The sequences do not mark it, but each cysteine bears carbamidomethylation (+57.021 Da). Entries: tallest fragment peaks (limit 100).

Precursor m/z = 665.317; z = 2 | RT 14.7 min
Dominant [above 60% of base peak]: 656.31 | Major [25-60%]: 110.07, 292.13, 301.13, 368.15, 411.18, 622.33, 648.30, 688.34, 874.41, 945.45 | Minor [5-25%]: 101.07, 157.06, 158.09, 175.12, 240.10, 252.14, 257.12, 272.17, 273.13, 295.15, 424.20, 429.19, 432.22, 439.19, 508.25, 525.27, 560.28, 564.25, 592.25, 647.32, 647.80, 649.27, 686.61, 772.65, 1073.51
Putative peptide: QQQAWQQQER (very high)
PTMs: none | Share of listed intensity explained: 47% | Measured neutral mass: 1328.619 Da | Residues whose order the peaks leave open: Q8-E9
Peak labels: {"a(1)": 101.07, "y(1)-NH3": 158.09, "y(1)": 175.12, "b(2)-NH3": 240.10, "b(2)": 257.12, "b(3)-NH3": 368.15, "y(3)": 432.22, "b(4)-NH3": 439.19, "y(4)": 560.28, "parent-H2O 2+": 656.31, "y(5)": 688.34, "y(6)": 874.41, "y(7)": 945.45, "y(8)": 1073.51}

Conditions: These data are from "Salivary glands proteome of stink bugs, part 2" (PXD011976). The sample under study is from Nezara viridula. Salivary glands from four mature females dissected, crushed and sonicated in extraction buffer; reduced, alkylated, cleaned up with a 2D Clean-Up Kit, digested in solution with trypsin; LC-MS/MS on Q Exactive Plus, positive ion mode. Sample conditions: material: salivary glands; sex and stage: mature female; extract: soluble protein extract, trypsin digest. Proteolysis was carried out with trypsin. Recorded on Q Exactive Plus.